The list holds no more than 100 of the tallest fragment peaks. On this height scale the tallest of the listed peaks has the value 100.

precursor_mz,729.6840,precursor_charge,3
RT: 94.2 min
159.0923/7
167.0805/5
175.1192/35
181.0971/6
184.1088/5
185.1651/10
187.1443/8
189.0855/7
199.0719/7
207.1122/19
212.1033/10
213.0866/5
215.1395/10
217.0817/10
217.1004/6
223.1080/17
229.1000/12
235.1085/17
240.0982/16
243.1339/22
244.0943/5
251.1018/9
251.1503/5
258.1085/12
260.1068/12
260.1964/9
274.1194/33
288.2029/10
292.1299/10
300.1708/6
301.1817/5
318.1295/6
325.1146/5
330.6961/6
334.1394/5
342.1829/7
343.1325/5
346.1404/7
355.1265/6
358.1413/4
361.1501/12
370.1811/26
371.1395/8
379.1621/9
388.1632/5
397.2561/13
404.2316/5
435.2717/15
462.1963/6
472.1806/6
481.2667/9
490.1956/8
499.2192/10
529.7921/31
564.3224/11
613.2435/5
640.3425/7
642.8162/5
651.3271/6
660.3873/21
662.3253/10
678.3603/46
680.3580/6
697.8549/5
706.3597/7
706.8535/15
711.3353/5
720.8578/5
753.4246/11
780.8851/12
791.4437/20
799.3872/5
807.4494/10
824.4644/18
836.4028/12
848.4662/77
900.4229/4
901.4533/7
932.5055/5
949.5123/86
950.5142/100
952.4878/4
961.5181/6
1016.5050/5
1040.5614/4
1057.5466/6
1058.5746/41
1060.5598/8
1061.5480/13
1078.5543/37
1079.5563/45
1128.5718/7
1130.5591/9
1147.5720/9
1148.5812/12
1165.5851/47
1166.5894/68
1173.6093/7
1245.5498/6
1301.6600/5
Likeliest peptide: C[Pyro-carbamidomethyl]ILEQMQQDPHALQDHLK (toss-up)
Fragment matches: 229.1000 (a2), 260.1964 (y2), 342.1829 (a3), 370.1811 (b3), 388.1632 (internal QMQ), 397.2561 (y3), 481.2667 (y8 2+), 499.2192 (b4), 529.7921 (y9 2+), 640.3425 (y5), 642.8162 (y11-NH3 2+), 651.3271 (y11 2+), 662.3253 (internal PHALQD), 706.3597 (y12-H2O 2+), 706.8535 (y12-NH3 2+), 753.4246 (y6), 780.8851 (y13 2+), 824.4644 (y7), 836.4028 (y14-NH3 2+), 900.4229 (y15-H2O 2+), 961.5181 (y8), 1040.5614 (y9-H2O), 1058.5746 (y9), 1173.6093 (y10), 1301.6600 (y11)

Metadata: This one is from Bombyx mori. Sample conditions: material: whole animal; time: egg, freshly laid (white); stage: egg. Digestion of the proteins employed trypsin. Instrument = Orbitrap Exploris 480; fragmentation = HCD.